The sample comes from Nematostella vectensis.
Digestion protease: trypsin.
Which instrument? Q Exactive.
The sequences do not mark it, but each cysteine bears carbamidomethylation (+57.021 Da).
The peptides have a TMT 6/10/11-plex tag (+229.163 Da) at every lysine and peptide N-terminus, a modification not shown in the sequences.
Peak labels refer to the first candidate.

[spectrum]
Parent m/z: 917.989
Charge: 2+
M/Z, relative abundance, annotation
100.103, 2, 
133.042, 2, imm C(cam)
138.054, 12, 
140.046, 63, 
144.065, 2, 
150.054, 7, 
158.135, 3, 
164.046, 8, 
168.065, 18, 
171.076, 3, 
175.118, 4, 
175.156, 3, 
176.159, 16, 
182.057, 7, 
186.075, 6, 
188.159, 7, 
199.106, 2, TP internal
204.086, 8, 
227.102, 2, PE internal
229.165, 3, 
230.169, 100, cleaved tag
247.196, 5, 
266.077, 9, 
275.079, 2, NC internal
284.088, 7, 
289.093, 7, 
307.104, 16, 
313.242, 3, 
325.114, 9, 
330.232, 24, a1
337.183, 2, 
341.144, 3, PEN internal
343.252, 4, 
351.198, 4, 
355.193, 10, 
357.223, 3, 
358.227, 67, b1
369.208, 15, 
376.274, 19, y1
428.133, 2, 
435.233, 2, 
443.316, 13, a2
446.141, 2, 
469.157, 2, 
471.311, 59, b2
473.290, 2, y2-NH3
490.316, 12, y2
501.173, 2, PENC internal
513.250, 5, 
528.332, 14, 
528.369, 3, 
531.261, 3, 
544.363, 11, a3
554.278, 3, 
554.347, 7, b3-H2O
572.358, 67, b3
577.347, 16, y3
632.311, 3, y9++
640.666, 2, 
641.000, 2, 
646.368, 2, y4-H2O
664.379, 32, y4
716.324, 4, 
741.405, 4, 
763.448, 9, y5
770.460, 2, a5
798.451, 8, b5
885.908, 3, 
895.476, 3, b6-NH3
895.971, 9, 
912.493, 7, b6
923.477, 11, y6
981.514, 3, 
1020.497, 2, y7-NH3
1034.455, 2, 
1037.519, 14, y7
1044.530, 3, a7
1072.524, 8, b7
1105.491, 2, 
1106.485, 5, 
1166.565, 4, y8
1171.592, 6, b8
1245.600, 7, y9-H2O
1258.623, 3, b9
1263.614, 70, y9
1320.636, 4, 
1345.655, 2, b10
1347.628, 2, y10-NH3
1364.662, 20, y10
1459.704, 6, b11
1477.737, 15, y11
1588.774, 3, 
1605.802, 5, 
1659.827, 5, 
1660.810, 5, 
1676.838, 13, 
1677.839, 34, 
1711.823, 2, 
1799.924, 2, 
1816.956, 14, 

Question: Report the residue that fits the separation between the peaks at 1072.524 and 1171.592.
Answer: Observed difference: 99.068. Matching residue: valine (V). Residue mass: 99.068.

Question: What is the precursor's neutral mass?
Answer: 1833.963 Da [(m/z − 1.00728) × 2].

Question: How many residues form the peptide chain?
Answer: The peptide is 12 residues long.

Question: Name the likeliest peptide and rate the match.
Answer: QLTPENCVSSNK
Confidence: firm, 99%
Runners-up: none found

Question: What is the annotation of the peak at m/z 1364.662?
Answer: What appears at m/z 1364.662 is y10, namely the last 10 residues (TPENCVSSNK), charge 1+.

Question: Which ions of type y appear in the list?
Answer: y1, y2, y3, y4, y5, y6, y7, y8, y9, y10 and y11.

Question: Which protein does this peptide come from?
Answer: BIG2 domain-containing protein (NEMVEDRAFT_v1g243793, A7S9N9), residues 461 to 472.